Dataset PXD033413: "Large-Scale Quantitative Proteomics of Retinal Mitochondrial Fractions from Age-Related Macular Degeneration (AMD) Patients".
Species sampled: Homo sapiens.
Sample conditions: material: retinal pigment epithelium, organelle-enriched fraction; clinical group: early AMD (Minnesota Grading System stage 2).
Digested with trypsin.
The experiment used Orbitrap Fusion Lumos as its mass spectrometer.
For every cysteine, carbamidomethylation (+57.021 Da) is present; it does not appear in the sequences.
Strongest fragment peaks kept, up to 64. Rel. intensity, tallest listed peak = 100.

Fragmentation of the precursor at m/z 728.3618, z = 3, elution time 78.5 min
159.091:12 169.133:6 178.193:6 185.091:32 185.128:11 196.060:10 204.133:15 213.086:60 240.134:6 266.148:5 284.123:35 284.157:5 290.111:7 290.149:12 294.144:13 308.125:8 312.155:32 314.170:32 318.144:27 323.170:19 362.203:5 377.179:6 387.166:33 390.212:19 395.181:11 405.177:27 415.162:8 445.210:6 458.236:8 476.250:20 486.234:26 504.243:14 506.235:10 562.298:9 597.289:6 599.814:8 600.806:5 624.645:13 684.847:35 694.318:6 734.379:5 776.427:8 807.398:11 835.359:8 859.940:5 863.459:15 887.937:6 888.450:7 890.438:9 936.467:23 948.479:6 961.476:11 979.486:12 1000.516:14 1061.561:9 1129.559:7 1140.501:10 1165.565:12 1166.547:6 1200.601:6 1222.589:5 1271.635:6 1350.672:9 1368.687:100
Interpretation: DPVPGYSVPAAEHSTITAWGK
Reliability: confident, 99%
Error: -2.7 ppm; Matched intensity: 58%; From protein: Nicotinamide phosphoribosyltransferase (NAMPT, P43490); Residues: 235-255; Organism: Homo sapiens
Labelled peaks:
204.133,y2
390.212,y3
562.298,y5
776.427,y7
863.459,y8
1000.516,y9
1129.559,y10
1200.601,y11
600.806,y11^2
1271.635,y12
1368.687,y13
684.847,y13^2
734.379,y14^2
887.937,y17^2
936.467,y18^2
624.645,y18^3
213.086,b2
312.155,b3
1350.672,y13-18
294.144,b3-18
185.091,a2
284.157,a3
240.134,int PAA
290.111,int GYS-18
308.125,int GYS
318.144,int PGY
405.177,int PGYS
504.243,int PGYSV
506.235,int PAAEH
159.091,immonium W